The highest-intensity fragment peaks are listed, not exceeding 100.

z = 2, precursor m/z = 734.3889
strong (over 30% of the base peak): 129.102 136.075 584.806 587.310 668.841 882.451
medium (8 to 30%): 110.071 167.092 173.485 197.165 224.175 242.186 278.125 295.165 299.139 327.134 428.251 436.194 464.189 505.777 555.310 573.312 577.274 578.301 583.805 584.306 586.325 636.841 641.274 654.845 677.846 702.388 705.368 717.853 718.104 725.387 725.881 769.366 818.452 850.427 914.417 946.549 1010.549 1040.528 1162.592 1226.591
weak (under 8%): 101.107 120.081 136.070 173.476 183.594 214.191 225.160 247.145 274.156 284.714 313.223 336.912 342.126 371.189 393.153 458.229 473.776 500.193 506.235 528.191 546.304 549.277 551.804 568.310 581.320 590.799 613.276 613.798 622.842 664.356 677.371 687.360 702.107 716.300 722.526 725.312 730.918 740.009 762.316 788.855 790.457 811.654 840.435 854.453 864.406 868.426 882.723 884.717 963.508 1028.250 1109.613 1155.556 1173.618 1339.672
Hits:
* KIADM[+15.9949]GHLKYYL (very strong, 99%)
Elemental formula: C68H106N16O18S
Matched intensity: 45%
Cleavages seen: 9 of 11
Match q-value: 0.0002
Source protein: Proliferating cell nuclear antigen (PCNA, P12004)
Protein positions: 240-251
Organism: Homo sapiens
Neutral mass: 1466.763 Da
Fragment matches: 101.107 is a1; 110.071 is imm(H); 136.075 is imm(Y); 214.191 is a2; 224.175 is b2-H2O; 225.160 is b2-NH3; 242.186 is b2; 295.165 is y2; 313.223 is b3; 342.126 is internal M[+15.9949]GH; 428.251 is b4; 458.229 is y3; 505.777 is b9^2; 568.310 is y4-H2O; 578.301 is b10-H2O^2; 586.325 is y4; 587.310 is b10^2; 613.798 is y10^2; 668.841 is b11^2; 702.388 is parent-CH4SO^2; 705.368 is b7-CH4SO; 725.387 is parent-H2O^2; 725.881 is parent-NH3^2; 769.366 is b7; 818.452 is b8-CH4SO; 854.453 is a8; 882.451 is b8; 946.549 is b9-CH4SO; 1010.549 is b9; 1040.528 is y8; 1109.613 is b10-CH4SO; 1155.556 is y9; 1162.592 is y10-CH4SO; 1173.618 is b10; 1226.591 is y10; 1339.672 is y11

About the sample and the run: Sample organism: Homo sapiens. Sample details: run type: fraction series; strain: SK-N-MC expressing HLA-A*02:01; material: cells; health: Ewing sarcoma; treatment: interferon gamma; dose: 100 IU/mL; time: 24 h; extract: HLA class I peptides (bb7.2 immunoprecipitation); fraction: 4. The peptides went into the measurement without being digested by a protease. Tandem mass spectra were obtained on Orbitrap Fusion by means of HCD fragmentation.